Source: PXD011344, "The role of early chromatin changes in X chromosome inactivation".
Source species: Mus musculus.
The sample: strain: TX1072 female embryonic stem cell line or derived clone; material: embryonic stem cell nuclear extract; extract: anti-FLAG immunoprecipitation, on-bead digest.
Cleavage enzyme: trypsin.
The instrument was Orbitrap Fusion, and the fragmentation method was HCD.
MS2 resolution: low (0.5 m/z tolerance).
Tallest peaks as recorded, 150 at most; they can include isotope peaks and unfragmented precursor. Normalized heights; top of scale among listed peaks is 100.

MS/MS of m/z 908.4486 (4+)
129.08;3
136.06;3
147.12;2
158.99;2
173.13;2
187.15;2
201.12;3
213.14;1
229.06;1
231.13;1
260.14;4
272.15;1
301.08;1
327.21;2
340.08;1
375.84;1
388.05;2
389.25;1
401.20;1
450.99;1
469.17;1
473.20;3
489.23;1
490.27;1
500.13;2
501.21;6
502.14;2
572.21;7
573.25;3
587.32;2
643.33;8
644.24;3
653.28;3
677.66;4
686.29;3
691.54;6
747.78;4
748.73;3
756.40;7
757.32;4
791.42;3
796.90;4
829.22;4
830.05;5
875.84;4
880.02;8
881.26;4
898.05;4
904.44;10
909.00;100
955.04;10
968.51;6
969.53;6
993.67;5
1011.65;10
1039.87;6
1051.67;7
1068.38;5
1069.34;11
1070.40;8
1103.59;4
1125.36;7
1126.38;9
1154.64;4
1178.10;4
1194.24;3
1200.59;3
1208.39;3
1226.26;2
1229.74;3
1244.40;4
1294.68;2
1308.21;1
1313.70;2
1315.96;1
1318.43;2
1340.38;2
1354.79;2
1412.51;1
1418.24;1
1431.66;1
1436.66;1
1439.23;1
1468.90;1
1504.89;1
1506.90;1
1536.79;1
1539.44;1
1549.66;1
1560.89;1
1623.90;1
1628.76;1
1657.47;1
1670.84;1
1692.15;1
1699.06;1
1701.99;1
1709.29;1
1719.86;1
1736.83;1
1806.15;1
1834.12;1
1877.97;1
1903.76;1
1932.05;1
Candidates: {"DGVEDHSPLMYHISLVDLLAACAEGKNVYTEIK": 0.99}
Intensity explained: 28% | Species: Mus musculus
Peak labels: 129.08 [y1-H2O]; 136.06 [immonium Y]; 147.12 [y1]; 173.13 [b2]; 201.12 [b4++]; 260.14 [y2]; 272.15 [b3]; 401.20 [b4]; 473.20 [y4-NH3]; 691.54 [b12++]; 747.78 [b13++]; 791.42 [b14++]; 880.02 [b25+++]; 955.04 [b17++]; 1011.65 [b18++]; 1051.67 [y9]; 1068.38 [b19++]; 1069.34 [y20++]; 1103.59 [b20++]; 1125.36 [y21++]; 1194.24 [y22++]; 1226.26 [b23++]; 1244.40 [b11]; 1354.79 [y12]